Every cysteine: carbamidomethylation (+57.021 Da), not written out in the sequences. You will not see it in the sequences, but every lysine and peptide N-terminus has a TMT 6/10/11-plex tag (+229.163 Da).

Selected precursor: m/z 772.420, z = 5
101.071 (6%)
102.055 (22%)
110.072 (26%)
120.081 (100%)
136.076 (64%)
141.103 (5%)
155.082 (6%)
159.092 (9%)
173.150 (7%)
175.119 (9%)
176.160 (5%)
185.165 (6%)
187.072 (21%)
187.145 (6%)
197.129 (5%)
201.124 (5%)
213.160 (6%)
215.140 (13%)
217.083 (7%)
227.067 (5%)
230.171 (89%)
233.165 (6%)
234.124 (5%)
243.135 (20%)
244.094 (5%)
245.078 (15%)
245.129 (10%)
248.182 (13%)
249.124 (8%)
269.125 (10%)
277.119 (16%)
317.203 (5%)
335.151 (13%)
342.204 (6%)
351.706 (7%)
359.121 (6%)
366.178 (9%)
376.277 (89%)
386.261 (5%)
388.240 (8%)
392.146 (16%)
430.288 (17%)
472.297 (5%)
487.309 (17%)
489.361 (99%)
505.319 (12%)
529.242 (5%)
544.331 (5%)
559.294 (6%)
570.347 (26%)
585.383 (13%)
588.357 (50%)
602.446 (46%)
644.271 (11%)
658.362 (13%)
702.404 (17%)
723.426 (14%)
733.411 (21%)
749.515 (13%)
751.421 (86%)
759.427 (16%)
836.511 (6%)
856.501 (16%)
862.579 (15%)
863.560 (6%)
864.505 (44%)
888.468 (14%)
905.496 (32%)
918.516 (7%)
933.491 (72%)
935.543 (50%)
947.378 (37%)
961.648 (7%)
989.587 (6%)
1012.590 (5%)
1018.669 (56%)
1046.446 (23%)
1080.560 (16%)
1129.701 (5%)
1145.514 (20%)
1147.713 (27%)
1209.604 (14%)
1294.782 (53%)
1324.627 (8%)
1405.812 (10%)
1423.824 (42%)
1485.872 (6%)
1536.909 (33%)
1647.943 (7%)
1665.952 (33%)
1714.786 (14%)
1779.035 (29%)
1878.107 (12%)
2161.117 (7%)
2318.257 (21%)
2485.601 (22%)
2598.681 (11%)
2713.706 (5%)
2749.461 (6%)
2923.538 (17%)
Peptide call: GTVTYIAPPGNYDTSDVVLELEFEGVKEK
Estimated confidence: very strong, 99%
Modifications: only the fixed ones; Intensity explained: 60%; Bond coverage: 18 of 28; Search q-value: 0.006; Protein: V-type proton ATPase catalytic subunit A (ATP6V1A, P38606); Taxon: Homo sapiens; Measured neutral mass: 3857.064 Da; Order not fixed by the main ion series: G1-T2, P8-V17
Peak labels: 102.055 [imm E] | 120.081 [imm F] | 136.076 [imm Y] | 155.082 [PG internal] | 185.165 [VL-28 internal] | 187.072 [EG internal] | 201.124 [TV internal] | 213.160 [VL internal] | 215.140 [LE-28 internal] | 217.083 [DT internal] | 230.171 [whole tag] | 243.135 [LE internal] | 249.124 [EF-28 internal] | 269.125 [PGN internal] | 277.119 [EF internal] | 342.204 [VLE internal] | 366.178 [PPGN internal] | 376.277 [y1] | 388.240 [b2] | 487.309 [b3] | 505.319 [y2] | 529.242 [PPGNY internal] | 570.347 [b4-18] | 588.357 [b4] | 644.271 [PPGNYD internal] | 723.426 [a5] | 733.411 [b5-18] | 751.421 [b5] | 836.511 [a6] | 862.579 [y3] | 864.505 [b6] | 935.543 [b7] | 961.648 [y4] | 1018.669 [y5] | 1129.701 [y6-18] | 1147.713 [y6] | 1294.782 [y7] | 1405.812 [y8-18] | 1423.824 [y8] | 1536.909 [y9] | 1647.943 [y10-18] | 1665.952 [y10] | 1779.035 [y11] | 1878.107 [y12] | 2923.538 [y22]

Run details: Sample: Homo sapiens. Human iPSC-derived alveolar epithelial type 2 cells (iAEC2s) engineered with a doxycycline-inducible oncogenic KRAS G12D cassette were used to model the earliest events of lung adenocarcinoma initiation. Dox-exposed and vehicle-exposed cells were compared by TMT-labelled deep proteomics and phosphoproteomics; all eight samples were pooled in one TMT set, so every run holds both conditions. Recorded for this sample: strain: iPSC line with NKX2-1 GFP and SFTPC tdTomato reporters; material: iPSC-derived alveolar epithelial type 2 cells; genotype: doxycycline-inducible KRAS G12D in AAVS1; extract: whole proteome; tmt mix: doxycycline vs vehicle. enzyme=trypsin. For these measurements the instrument was Q Exactive HF-X. Processing: isotope clusters collapsed and converted to charge 1; other peaks left as measured.